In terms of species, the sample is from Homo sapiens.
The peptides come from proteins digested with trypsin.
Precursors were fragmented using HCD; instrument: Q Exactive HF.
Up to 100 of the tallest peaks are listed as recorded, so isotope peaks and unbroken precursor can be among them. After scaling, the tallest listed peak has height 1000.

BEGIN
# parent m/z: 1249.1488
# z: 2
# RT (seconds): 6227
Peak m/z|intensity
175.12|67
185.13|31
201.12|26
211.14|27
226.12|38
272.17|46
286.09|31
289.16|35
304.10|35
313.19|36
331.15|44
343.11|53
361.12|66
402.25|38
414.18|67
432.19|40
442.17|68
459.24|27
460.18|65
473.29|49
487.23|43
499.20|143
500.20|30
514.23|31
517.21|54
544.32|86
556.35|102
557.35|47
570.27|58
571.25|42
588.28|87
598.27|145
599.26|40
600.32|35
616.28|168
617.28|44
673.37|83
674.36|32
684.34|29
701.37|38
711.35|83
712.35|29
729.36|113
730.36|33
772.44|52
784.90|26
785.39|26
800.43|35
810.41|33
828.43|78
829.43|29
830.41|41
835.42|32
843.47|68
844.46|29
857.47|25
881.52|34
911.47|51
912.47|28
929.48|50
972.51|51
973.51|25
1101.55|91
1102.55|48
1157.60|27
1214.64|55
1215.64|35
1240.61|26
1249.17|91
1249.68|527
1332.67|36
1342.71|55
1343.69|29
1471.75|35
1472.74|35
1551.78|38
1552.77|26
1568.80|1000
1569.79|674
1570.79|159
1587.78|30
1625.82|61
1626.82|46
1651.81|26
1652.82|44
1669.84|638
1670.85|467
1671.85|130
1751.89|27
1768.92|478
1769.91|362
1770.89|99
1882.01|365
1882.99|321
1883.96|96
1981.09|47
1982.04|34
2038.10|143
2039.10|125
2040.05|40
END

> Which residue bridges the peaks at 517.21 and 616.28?
The peaks are 99.07 apart, matching valine (V) with residue mass 99.07.

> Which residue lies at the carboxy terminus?
Arginine (R).

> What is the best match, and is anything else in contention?
EC(+71.04)GVGVIVTPEQIEEAVEAAINR [fairly confident]

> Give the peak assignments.
175.12: y1; 289.16: y2; 402.25: y3; 473.29: y4; 544.32: y5; 673.37: y6; 772.44: y7; 843.47: y8; 972.51: y9; 1101.55: y10; 1214.64: y11; 1342.71: y12; 1471.75: y13; 1568.80: y14; 784.90: y14^2; 1669.84: y15; 835.42: y15^2; 1768.92: y16; 1882.01: y17; 1981.09: y18; 2038.10: y19; 304.10: b2; 361.12: b3; 460.18: b4; 517.21: b5; 616.28: b6; 729.36: b7; 828.43: b8; 929.48: b9; 1551.78: y14-17; 1651.81: y15-18; 1652.82: y15-17; 1751.89: y16-17; 286.09: b2-18; 343.11: b3-18; 442.17: b4-18; 499.20: b5-18; 598.27: b6-18; 711.35: b7-18; 810.41: b8-18; 911.47: b9-18; 432.19: a4; 588.28: a6; 701.37: a7; 1240.61: parent-17^2; 185.13: int(AI); 201.12: int(VT); 313.19: int(GVGV); 331.15: int(C(+71.04)GV); 500.20: b5-18 M+1; 617.28: b6 M+1; 730.36: b7 M+1; 785.39: y14^2 M+1; 829.43: b8 M+1; 912.47: b9-18 M+1; 973.51: y9 M+1; 1102.55: y10 M+1; 1215.64: y11 M+1; 1472.74: y13 M+1; 1569.79: y14 M+1; 1570.79: y14 M+2; 1670.85: y15 M+1; 1671.85: y15 M+2; 1769.91: y16 M+1; 2039.10: y19 M+1

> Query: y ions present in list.
y1, y2, y3, y4, y5, y6, y7, y8, y9, y10, y11, y12, y13, y14, y15, y16, y17, y18 and y19.

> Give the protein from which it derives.
Glutamine--tRNA ligase (QARS1, P47897), residues 110 to 132.